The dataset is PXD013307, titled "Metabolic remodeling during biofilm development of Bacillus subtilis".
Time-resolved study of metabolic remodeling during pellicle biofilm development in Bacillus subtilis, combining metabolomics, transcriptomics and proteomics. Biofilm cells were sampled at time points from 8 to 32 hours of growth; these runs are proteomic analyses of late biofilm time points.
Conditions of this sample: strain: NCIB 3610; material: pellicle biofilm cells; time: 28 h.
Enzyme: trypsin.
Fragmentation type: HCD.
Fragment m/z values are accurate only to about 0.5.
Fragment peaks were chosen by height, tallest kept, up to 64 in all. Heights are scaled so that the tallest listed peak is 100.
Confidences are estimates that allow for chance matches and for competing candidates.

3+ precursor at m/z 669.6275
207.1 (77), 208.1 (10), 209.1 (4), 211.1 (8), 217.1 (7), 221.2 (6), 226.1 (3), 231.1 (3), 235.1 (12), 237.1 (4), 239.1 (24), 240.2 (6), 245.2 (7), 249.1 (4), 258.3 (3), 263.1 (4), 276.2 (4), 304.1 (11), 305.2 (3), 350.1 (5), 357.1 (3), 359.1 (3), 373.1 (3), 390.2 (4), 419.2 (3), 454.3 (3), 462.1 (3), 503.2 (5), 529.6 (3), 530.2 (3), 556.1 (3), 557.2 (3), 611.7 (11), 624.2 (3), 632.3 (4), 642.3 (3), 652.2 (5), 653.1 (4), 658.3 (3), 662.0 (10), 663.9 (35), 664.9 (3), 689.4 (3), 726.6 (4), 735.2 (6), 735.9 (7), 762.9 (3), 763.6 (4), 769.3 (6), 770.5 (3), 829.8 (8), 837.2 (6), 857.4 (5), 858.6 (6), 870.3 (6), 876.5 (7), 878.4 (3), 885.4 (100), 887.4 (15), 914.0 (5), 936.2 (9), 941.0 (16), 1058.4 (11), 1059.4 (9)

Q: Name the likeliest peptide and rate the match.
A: SFDGMFTYGMTHELNEK
Probability: 0.99
Runners-up: none

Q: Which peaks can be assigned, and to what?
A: 207.1 = a2, 217.1 = b2-18, 235.1 = b2, 276.2 = y2, 350.1 = b3, 390.2 = y3, 503.2 = y4, 611.7 = y10^2, 632.3 = y5, 662.0 = y11^2, 663.9 = p-18^3, 769.3 = y6, 770.5 = y6+i, 829.8 = y14^2, 870.3 = y7, 1058.4 = y9, 1059.4 = y9+i

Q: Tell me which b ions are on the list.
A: b2 and b3.

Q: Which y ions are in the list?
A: y2, y3, y4, y5, y6, y7, y9, y10, y11 and y14.

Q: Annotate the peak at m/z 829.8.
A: m/z 829.8 corresponds to y14^2, i.e. the last 14 residues (GMFTYGMTHELNEK), charge 2+.

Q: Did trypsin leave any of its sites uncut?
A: No missed sites.